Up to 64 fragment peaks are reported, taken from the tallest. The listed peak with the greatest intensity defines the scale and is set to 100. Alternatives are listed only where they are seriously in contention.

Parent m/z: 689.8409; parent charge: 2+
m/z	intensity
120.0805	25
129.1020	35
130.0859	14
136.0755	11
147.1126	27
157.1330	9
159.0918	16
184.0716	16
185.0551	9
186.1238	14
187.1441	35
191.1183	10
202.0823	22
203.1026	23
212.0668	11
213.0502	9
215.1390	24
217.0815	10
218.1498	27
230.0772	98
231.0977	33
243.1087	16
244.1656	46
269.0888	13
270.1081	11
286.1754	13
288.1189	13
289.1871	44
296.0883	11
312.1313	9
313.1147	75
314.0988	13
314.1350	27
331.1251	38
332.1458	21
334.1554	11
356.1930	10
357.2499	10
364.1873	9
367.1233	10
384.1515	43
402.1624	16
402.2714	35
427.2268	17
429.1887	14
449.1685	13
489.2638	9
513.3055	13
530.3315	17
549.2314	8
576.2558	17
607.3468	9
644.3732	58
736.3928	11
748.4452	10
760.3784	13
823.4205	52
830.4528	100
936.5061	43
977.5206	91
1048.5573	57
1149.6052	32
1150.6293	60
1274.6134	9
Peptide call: NDTAFWNQIAAK
Confidence: very strong, 99%
Lower-ranked matches: nothing close
Molecular formula: C62H91N17O19 | Cleavages seen: 10 of 11 | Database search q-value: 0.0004 | Protein: cellulase (Fjoh_1022, A5FL64) | Species: Flavobacterium johnsoniae | Order not shown by the fragments: N1-D2
Peak identities: 120.0805 F immonium; 129.1020 y1-18; 130.0859 y1-17; 147.1126 y1; 159.0918 W immonium; 202.0823 a2; 212.0668 b2-18; 213.0502 b2-17; 217.0815 internal DT; 218.1498 y2; 230.0772 b2; 243.1087 internal NQ; 270.1081 internal DTA-18; 288.1189 internal DTA; 289.1871 y3; 313.1147 b3-18; 314.0988 b3-17; 331.1251 b3; 334.1554 internal FW; 356.1930 internal NQI; 384.1515 b4-18; 402.1624 b4; 402.2714 y4; 427.2268 internal NQIA; 429.1887 internal WNQ; 489.2638 y8^2+; 513.3055 y5-17; 530.3315 y5; 549.2314 b5; 576.2558 internal FWNQ; 644.3732 y6; 830.4528 y7; 977.5206 y8; 1048.5573 y9; 1149.6052 y10

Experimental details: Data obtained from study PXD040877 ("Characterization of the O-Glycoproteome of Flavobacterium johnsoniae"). The sample material stems from Flavobacterium johnsoniae UW101. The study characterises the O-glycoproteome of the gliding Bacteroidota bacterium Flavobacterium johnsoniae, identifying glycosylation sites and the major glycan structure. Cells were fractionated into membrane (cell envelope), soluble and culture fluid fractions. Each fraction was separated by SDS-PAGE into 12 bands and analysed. Experimental condition: strain: UW101; extract: SDS-PAGE gel bands, trypsin digest. Digested with trypsin. Instrument: Orbitrap Fusion Lumos.